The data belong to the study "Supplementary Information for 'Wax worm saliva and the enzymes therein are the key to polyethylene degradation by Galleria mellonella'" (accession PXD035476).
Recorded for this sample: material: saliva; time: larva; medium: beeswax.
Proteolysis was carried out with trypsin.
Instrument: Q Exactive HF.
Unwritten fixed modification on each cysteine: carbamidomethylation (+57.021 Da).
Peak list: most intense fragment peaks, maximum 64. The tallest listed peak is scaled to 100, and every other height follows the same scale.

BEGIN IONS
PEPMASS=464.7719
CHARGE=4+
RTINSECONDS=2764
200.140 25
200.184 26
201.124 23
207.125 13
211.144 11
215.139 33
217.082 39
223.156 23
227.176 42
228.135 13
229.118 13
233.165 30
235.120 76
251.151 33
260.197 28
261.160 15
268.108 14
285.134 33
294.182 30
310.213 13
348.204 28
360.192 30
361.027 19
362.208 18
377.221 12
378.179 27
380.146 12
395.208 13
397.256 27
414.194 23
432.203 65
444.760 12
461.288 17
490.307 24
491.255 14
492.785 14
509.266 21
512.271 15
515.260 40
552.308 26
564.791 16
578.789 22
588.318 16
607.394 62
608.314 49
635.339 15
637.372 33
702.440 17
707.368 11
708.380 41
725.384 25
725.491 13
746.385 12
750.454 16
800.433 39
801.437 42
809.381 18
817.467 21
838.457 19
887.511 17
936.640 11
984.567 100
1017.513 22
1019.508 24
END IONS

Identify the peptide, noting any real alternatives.
LLTLFFHPHE[Methyl]PIHIK
Certainty: 90%

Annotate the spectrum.
260.197: y2
397.256: y3
607.394: y5
750.454: y6
887.511: y7
984.567: y8
492.785: y8 2+
708.380: y11 2+
227.176: b2
552.308: y9-H2O 2+
310.213: b3-H2O
348.204: internal PIH
362.208: internal TLF
378.179: internal PHE[Methyl]
432.203: internal FFH
461.288: internal PIHI
588.318: internal PHE[Methyl]PI